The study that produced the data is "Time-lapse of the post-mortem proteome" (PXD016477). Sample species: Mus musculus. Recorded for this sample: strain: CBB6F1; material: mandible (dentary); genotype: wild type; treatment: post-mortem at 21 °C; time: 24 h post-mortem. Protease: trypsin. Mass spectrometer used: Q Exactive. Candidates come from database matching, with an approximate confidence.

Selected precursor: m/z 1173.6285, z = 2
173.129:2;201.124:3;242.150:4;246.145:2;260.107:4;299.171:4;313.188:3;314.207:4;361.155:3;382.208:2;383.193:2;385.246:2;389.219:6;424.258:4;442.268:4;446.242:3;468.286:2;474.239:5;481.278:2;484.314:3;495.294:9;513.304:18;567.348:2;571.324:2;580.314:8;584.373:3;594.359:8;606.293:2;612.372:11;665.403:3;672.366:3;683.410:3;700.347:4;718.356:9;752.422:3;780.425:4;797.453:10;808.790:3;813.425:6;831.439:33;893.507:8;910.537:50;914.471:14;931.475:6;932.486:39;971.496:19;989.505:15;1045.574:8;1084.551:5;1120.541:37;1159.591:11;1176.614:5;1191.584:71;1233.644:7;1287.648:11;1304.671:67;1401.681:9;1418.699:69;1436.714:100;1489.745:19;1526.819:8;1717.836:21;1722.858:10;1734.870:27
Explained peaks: y2 +LN (246.145) | y6 (606.293) | y12 (1176.614) | y14 +PY (1436.714) | b2 +SL (201.124) | b3 +L (314.207) | b4 +Q (442.268) | b5 +A (513.304) | b6 +V (612.372) | b7 +A (683.410) | b8 +N (797.453) | b9 +L (910.537) | y3-H2O (299.171) | b4-H2O (424.258) | b5-H2O (495.294) | b6-H2O (594.359) | b7-H2O (665.403) | b8-NH3 (780.425) | b9-NH3 (893.507) | a2 (173.129) | int LQ (242.150) | int GMA (260.107) | int LQA (313.188) | int TGMA (361.155) | int PYK (389.219) | int PYKG (446.242)
Putative peptide: SLLQAVANLPYKGGNTLTGMALN (0.99)
Mods: none; Molecular formula: C103H172N28O32S; Theoretical neutral mass: 2345.2413 Da; Precursor mass error: +0.5 ppm; Share of listed intensity explained: 33%; Protein match: Collagen alpha-1(XII) chain (Col12a1, Q60847); Protein positions: 1261-1283; Peptide ends: one end was not made by the enzyme; Order not fixed by the main ion series: S1-L2, P10-Y11, K12-L17, T18-A21, L22-N23